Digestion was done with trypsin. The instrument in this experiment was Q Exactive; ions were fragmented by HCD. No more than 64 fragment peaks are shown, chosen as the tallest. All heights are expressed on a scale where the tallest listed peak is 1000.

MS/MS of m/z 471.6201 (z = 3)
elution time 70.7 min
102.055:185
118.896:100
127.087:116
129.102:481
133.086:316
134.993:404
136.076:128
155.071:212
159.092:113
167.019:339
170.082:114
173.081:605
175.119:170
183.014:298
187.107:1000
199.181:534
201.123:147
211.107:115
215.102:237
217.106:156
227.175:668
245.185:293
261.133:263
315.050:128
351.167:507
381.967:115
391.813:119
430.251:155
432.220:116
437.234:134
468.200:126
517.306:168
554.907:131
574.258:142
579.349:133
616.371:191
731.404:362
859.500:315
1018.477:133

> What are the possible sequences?
DVLLLKDVLQTR, 0.99

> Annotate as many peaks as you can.
175.119,y1+
187.107,a2+
215.102,b2+
430.251,y7++
517.306,y4+
616.371,y5+
731.404,y6+
859.500,y7+

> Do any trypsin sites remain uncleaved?
Number missed: 1, directly after K6.